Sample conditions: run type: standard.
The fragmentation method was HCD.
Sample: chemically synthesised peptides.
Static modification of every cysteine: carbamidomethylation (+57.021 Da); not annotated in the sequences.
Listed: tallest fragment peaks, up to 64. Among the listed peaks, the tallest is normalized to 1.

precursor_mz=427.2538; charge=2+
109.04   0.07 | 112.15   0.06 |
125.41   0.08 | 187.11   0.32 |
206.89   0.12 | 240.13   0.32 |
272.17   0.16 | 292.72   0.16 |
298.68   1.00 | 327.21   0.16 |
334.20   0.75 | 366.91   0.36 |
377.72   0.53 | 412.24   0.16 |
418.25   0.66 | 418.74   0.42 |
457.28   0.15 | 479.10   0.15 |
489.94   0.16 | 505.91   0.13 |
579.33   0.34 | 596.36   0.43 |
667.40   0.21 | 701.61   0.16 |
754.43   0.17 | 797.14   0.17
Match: VSAPARPR, probability 0.95
Mods: none
Precursor mass error: +0.1 ppm
Matched intensity: 72%
Cleavages seen: 4 of 7
Stretches of unproven order: P4-R6, P7-R8
Assigned peaks: b2 187.11, b3-H2O 240.13, y2 272.17, y5^2 298.68, y6^2 334.20, y7^2 377.72, precursor-H2O^2 418.25, precursor-NH3^2 418.74, y5-NH3 579.33, y5 596.36, y6 667.40, y7 754.43